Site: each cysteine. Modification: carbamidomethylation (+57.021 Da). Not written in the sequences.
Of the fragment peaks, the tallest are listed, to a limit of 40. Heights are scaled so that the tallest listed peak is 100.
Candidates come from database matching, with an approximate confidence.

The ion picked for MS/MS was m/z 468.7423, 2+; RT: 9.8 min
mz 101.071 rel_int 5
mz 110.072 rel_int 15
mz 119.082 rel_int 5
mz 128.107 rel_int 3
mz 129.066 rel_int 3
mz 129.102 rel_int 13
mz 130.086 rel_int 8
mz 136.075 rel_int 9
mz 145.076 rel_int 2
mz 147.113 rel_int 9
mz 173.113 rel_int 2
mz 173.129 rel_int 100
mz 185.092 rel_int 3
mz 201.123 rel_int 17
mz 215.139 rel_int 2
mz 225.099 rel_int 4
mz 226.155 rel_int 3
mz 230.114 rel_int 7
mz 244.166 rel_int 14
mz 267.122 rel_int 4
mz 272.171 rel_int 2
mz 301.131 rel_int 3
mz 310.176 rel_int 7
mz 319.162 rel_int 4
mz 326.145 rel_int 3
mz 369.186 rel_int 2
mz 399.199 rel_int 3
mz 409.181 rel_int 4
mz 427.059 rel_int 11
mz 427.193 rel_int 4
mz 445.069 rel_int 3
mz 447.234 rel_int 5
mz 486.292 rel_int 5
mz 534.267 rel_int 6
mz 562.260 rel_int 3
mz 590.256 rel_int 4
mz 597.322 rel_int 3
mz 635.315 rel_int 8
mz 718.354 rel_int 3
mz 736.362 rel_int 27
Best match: SLTTSHYK
Assignment confidence: 99%
Formula: C41H65N11O14
Theoretical neutral mass: 935.4712 Da
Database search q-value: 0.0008
Cleavage: one end was not made by the enzyme
Stretches of unproven order: S1-L2
Explained peaks: 147.113 [y1], 310.176 [y2], 447.234 [y3], 534.267 [y4], 635.315 [y5], 736.362 [y6], 201.123 [b2], 129.102 [y1-H2O], 130.086 [y1-NH3], 718.354 [y6-H2O], 173.129 [a2], 215.139 [internal-LT], 225.099 [internal-SH], 301.131 [internal-HY], 326.145 [internal-TSH], 427.193 [internal-TTSH], 110.072 [imm H], 136.075 [imm Y]

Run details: The sample was taken from Salmo salar. Sample details: material: blood serum. The protease here was trypsin. Instrument: Q Exactive; fragmentation: HCD.